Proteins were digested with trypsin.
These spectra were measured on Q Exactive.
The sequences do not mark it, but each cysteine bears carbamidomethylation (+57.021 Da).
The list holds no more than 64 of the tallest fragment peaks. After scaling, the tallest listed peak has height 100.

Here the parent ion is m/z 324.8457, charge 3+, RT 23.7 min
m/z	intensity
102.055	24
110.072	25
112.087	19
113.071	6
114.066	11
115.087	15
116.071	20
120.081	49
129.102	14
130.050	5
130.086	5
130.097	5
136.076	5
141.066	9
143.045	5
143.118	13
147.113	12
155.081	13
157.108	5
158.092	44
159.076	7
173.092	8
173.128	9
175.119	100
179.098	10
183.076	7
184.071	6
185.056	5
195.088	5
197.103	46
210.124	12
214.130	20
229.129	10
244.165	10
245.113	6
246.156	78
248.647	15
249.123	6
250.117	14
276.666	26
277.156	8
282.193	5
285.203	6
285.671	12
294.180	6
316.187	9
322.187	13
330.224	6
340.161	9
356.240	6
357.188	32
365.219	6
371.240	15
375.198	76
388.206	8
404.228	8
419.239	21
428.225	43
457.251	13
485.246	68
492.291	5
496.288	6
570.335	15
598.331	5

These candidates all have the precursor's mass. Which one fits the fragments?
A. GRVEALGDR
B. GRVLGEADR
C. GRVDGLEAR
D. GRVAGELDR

C.

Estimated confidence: high, 99%
Fragment assignments: y1 at 175.119, y2 at 246.156, y3 at 375.198, b5 at 485.246, b2-NH3 at 197.103, y1-NH3 at 158.092, b4 at 428.225, y3-H2O at 357.188, imm E at 102.055, b2 at 214.130, imm R-NH3 at 112.087, a6 at 570.335, a5 at 457.251, y2-NH3 at 229.129, y3-H2O++ at 179.098, a3 at 285.203, b6 at 598.331, y1-H2O at 157.108